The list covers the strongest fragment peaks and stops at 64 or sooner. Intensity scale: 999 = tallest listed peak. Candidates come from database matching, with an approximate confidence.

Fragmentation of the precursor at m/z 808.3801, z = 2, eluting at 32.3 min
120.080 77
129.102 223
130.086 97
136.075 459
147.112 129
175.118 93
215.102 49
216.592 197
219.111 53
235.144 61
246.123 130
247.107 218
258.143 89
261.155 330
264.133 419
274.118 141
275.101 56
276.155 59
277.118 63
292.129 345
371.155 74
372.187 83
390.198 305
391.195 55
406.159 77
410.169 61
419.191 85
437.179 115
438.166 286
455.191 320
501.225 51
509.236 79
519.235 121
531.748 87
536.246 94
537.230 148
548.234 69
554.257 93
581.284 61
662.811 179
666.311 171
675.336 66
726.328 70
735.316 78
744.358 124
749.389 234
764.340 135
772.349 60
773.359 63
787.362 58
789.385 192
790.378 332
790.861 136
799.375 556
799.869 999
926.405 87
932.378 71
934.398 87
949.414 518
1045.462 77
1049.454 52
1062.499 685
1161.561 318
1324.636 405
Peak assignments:
147.112: y1
276.155: y2
675.336: y5
789.385: y6
949.414: y7
1062.499: y8
531.748: y8++
1161.561: y9
581.284: y9++
1324.636: y10
662.811: y10++
744.358: y11++
292.129: b2
455.191: b3
554.257: b4
735.316: b11++
129.102: y1-H2O
130.086: y1-NH3
258.143: y2-H2O
772.349: y6-NH3
932.378: y7-NH3
1045.462: y8-NH3
274.118: b2-H2O
275.101: b2-NH3
437.179: b3-H2O
438.166: b3-NH3
536.246: b4-H2O
537.230: b4-NH3
726.328: b11-H2O++
264.133: a2
799.375: precursor-H2O++
799.869: precursor-NH3++
136.075: immonium Y
Potential peptides:
* QYYVLC[+57.0215]NNREEK (prob. 0.99)
PTMs: carbamidomethylation on C6
Theoretical neutral mass: 1614.7460 Da
Error: -0.2 ppm
Matched intensity: 67%
Bonds covered: 9 of 11
Order taken from the database: N8-E10

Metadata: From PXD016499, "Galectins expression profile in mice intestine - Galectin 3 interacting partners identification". The sample under study is from Mus musculus. The sample: strain: C57BL/6; material: jejunum enterocytes. The digesting enzyme was trypsin. The spectra were recorded with HCD fragmentation.